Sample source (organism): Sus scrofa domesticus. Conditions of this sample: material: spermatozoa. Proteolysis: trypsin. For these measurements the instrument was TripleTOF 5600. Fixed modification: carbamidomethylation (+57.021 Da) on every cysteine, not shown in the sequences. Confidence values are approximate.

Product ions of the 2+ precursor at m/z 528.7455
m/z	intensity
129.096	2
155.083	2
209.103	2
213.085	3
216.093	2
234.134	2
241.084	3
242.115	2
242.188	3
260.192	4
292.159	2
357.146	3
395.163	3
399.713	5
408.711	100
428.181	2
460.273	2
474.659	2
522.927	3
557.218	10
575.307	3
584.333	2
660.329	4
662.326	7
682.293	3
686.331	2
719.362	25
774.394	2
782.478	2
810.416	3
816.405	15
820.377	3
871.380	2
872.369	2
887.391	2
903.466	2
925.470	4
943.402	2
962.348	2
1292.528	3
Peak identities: internal PG = 155.083 | a2 = 213.085 | b2 = 241.084 | internal PGS = 242.115 | y2-H2O = 242.188 | y2 = 260.192 | b4 = 395.163 | y8-H2O 2+ = 399.713 | y8 2+ = 408.711 | internal PGSDA = 428.181 | y4 = 460.273 | y5 = 575.307 | y6 = 662.326 | y7 = 719.362 | y8 = 816.405
Suggested sequence: [Gln->pyro-Glu]-QEPGSDAEIK
Reliability: 99%
PTMs: cyclisation to pyroglutamate on the N-terminus; Formula: C44H69N11O19; Protein: Phospholipid hydroperoxide glutathione peroxidase (GPX4, P36968); Organism: Sus scrofa; Measured neutral mass: 1055.476 Da; Order taken from the database: Q1-E2, A7-E8, I9-K10